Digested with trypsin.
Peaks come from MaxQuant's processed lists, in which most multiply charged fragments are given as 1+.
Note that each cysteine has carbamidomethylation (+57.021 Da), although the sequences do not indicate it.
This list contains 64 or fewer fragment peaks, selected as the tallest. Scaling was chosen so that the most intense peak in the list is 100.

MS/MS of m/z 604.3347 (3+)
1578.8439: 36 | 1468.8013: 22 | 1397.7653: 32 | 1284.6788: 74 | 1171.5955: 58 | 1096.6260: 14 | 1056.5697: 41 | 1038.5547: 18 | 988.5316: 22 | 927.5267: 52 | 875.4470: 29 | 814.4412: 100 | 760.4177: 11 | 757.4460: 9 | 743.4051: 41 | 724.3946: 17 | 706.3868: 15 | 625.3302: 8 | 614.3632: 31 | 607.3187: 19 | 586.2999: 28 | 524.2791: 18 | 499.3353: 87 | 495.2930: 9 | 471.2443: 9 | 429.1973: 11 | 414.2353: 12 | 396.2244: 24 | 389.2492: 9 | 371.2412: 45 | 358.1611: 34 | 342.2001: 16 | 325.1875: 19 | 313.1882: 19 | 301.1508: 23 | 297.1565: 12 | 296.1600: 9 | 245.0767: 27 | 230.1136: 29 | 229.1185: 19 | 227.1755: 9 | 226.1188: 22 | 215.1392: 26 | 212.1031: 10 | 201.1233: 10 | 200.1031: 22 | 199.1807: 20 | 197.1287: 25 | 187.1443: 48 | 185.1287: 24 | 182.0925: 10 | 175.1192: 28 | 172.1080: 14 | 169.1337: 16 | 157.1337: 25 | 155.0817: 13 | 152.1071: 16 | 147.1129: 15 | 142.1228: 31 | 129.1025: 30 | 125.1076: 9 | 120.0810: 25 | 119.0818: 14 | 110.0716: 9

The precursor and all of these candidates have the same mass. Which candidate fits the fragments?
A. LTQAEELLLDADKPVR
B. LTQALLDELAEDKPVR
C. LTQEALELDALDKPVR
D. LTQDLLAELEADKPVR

B fits best.

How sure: 99%
Explained peaks:
157.1337: int. AL-CO
172.1080: int. QA-CO
175.1192: y1
185.1287: int. AL
187.1443: a2
197.1287: b2-H2O
199.1807: int. LL-CO
200.1031: int. QA
201.1233: int. LD-CO
212.1031: int. TQ-H2O
215.1392: b2
227.1755: int. LL
229.1185: int. LD
230.1136: int. TQ
245.0767: int. DE
301.1508: int. TQA
313.1882: int. QAL
325.1875: b3-H2O
342.2001: int. LLD
358.1611: int. LDE
371.2412: y3
396.2244: b4-H2O
414.2353: b4
429.1973: int. DELA
471.2443: int. LLDE
499.3353: y4
586.2999: y10++
614.3632: y5
743.4051: y6
814.4412: y7
927.5267: y8
1038.5547: y9-H2O
1056.5697: y9
1171.5955: y10
1284.6788: y11
1397.7653: y12
1468.8013: y13
1578.8439: y14-H2O